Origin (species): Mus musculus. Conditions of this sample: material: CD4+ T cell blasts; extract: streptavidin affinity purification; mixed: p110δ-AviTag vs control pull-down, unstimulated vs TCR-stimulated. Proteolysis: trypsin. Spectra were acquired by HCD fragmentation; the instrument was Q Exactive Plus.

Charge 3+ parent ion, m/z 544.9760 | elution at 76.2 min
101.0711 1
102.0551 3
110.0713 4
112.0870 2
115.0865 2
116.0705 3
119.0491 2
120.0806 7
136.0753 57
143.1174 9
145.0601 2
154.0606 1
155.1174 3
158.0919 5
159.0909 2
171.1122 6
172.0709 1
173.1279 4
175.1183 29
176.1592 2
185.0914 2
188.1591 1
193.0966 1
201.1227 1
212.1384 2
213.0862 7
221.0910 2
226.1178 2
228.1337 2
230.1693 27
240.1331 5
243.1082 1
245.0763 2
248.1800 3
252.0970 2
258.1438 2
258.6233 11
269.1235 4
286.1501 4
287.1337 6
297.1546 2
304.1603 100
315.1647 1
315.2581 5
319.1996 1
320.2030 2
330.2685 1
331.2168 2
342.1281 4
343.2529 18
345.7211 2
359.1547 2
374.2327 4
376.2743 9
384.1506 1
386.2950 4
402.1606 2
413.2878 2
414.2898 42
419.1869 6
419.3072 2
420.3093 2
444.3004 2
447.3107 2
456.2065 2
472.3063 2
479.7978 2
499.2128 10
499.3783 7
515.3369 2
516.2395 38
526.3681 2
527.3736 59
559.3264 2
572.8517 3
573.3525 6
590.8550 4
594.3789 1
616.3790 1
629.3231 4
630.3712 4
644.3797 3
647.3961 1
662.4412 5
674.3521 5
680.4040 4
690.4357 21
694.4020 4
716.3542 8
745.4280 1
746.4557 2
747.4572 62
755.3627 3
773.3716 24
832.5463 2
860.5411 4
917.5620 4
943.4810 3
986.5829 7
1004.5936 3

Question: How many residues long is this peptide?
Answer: It contains 13 residues.

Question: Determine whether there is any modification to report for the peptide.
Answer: Yes, list a TMT 6/10/11-plex tag on the N-terminus.

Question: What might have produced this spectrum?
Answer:
* (+229.16)-LALYGLGSIPDER: high, 99%

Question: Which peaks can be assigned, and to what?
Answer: y1 (175.1183), y2 (304.1603), y3 (419.1869), y4 (516.2395), y4++ (258.6233), y5 (629.3231), y5++ (315.1647), y6 (716.3542), y7 (773.3716), y9 (943.4810), b1 (343.2529), b2 (414.2898), b3 (527.3736), b4 (690.4357), b5 (747.4572), b6 (860.5411), b7 (917.5620), b8 (1004.5936), y1-NH3 (158.0919), y2-H2O (286.1501), y2-NH3 (287.1337), y3-NH3 (402.1606), y4-NH3 (499.2128), y7-H2O (755.3627), b8-H2O (986.5829), a1 (315.2581), a2 (386.2950), a3 (499.3783), a4 (662.4412), a6 (832.5463), int GL-CO (143.1174), int GS (145.0601), int GL (171.1122), int SI-CO (173.1279), int PD-CO (185.0914), int YG-CO (193.0966), int SI (201.1227), int PD (213.0862), int YG (221.0910), int GLG (228.1337), int LGS-H2O (240.1331), int DE (245.0763), int LGS (258.1438), int PDE (342.1281), Imm-E (102.0551), Imm-R-NH3 (112.0870), Imm-Y (136.0753), cleaved tag (230.1693)

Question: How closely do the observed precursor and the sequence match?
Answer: Computed m/z 544.9768, giving -1.5 ppm error.

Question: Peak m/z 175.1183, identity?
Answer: What appears at m/z 175.1183 is y1, namely the last residue (R), charge 1+.